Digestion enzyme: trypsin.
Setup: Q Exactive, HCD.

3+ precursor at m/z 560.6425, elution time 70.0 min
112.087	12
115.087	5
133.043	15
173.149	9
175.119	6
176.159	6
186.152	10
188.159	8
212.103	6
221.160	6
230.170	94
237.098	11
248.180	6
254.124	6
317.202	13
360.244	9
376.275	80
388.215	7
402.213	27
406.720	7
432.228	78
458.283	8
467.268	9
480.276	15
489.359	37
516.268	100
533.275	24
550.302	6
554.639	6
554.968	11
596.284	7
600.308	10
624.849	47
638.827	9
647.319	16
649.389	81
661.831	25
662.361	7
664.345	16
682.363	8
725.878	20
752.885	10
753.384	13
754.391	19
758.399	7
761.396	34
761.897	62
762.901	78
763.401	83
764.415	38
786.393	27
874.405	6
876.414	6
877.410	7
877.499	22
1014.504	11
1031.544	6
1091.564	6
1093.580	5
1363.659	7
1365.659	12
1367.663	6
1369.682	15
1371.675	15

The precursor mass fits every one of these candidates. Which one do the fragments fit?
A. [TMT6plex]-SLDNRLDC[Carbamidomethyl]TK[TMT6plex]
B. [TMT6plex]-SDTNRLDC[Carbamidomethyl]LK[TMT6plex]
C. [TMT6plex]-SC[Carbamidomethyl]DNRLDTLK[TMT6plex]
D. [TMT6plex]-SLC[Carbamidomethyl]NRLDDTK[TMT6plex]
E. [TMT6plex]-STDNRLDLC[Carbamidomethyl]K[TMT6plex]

Final answer: B, [TMT6plex]-SDTNRLDC[Carbamidomethyl]LK[TMT6plex]. The b and y ions that match come to 3 for A, 14 for B, 5 for C, 3 for D and 11 for E.

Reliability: 0.99
Marked peaks:
ion	m/z
y1	376.275
y2	489.359
y3	649.389
y4	764.415
y5	877.499
y8²⁺	624.849
y9²⁺	682.363
b1	317.202
b2	432.228
b3	533.275
b4	647.319
b5²⁺	402.213
b7²⁺	516.268
b8²⁺	596.284
b5-NH3	786.393
b7-NH3	1014.504
p-H2O³⁺	554.639
p-NH3³⁺	554.968
imm. R-NH3	112.087
imm. C(cam)	133.043
cleaved tag	230.170